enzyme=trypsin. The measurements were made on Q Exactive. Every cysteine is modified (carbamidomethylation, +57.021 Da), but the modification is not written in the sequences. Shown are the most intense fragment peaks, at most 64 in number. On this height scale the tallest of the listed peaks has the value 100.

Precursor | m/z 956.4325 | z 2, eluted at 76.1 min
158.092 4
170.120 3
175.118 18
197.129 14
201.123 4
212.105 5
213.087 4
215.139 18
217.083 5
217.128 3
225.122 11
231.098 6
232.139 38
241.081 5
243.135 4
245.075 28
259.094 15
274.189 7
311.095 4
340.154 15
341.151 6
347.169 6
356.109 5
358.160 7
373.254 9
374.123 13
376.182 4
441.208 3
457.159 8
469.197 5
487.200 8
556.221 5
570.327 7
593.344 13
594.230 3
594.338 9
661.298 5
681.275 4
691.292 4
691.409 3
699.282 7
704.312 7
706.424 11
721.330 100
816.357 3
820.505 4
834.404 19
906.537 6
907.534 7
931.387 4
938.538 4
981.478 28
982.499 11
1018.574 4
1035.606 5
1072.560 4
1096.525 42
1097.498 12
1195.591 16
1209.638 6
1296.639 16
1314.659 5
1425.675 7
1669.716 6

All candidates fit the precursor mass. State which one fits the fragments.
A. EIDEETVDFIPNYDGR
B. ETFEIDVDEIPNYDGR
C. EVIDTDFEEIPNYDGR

Which one? A, EIDEETVDFIPNYDGR.

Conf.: very strong, 99%
Annotated peaks:
158.092 y_1-NH3
175.118 y_1
201.123 internal TV
213.087 internal ET-H2O
215.139 a_2
217.083 internal DE-CO
225.122 b_2-H2O
231.098 internal ET
232.139 y_2
241.081 internal EE-H2O
243.135 b_2
245.075 internal DE
259.094 internal EE
340.154 b_3-H2O
347.169 y_3
358.160 b_3
469.197 b_4-H2O
487.200 b_4
699.282 b_6-H2O
704.312 y_6-NH3
721.330 y_6
816.357 b_7
834.404 y_7
931.387 b_8
981.478 y_8
1096.525 y_9
1195.591 y_10
1296.639 y_11
1425.675 y_12
1669.716 y_14